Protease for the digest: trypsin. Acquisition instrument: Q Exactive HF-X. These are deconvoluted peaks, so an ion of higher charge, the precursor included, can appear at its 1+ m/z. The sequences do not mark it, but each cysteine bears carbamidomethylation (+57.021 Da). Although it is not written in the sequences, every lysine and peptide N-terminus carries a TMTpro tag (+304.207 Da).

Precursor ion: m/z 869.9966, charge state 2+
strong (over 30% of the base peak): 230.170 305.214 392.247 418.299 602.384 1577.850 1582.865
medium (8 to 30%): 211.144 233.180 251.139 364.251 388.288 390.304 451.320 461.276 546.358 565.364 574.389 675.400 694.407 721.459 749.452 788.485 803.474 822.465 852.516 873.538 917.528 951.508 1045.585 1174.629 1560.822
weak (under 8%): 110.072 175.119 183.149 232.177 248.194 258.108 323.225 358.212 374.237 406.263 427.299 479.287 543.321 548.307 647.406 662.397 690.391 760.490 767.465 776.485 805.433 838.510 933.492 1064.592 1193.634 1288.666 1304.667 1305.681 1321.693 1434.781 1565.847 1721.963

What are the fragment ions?
tag ion 305.214; a(1) 390.304; b(1) 418.299; y(1) 451.320; b(2) 546.358; y(2) 565.364; a(3) 647.406; b(3) 675.400; y(3) 694.407; a(4) 760.490; b(4) 788.485; y(4)-NH3 805.433; y(4) 822.465; b(5) 917.528; y(5)-H2O 933.492; y(5) 951.508; b(6) 1045.585; y(6) 1064.592; b(7) 1174.629; y(7) 1193.634; b(8) 1288.666; y(8)-NH3 1304.667; y(8)-NH3 13C 1305.681; y(8) 1321.693

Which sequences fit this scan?
LQELEQENK
Reliability: 99%
Could also be: none in contention

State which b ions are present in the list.
b1, b2, b3, b4, b5, b6, b7 and b8.

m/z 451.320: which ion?
The signal at m/z 451.320 corresponds to y(1), namely the last residue (K), charge 1+.